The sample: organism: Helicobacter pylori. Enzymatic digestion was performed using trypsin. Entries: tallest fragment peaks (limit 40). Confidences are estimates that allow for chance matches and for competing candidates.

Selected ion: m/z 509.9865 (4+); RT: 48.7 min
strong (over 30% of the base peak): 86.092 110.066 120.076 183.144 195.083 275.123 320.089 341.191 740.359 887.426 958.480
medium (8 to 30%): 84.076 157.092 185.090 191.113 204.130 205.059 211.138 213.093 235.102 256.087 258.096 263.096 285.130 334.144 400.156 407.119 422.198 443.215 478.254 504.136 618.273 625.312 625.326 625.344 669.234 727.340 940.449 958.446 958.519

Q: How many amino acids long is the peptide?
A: Its length is 18 residues.

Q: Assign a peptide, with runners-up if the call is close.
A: DSM(+15.99)GDFLSPIAFDFHHGK
Match confidence: very high

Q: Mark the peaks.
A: 204.130: y2+ | 320.089: M(+15.99)GD internal | 334.144: AFD internal | 341.191: y3+ | 407.119: b4+ | 422.198: FHH internal | 478.254: y4+ | 504.136: b5-H2O+ | 625.326: y5+ | 669.234: b6+ | 740.359: y6+ | 887.426: y7+ | 940.449: y8-H2O+ | 958.446: y8+